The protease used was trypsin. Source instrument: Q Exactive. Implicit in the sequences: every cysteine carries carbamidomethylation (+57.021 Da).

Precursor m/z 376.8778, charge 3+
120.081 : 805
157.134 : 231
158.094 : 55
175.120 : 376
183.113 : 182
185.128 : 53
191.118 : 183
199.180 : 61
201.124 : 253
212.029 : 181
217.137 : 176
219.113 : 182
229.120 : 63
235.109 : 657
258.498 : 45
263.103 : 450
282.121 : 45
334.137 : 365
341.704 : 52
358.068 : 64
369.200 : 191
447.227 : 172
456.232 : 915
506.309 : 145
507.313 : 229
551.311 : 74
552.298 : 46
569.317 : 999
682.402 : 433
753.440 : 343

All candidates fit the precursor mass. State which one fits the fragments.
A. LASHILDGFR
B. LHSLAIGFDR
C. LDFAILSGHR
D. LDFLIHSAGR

C

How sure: high
What each peak is: {"y1": 175.12, "y3": 369.20, "y4": 456.23, "y5": 569.32, "y6": 682.40, "y6++": 341.70, "y7": 753.44, "b2": 229.12, "b4": 447.23, "y1-NH3": 158.09, "y5-H2O": 551.31, "a2": 201.12, "internal AI-CO": 157.13, "internal AI": 185.13, "internal FA-CO": 191.12, "internal FA": 219.11, "internal DF-CO": 235.11, "internal DF": 263.10, "internal SGH": 282.12, "imm F": 120.08}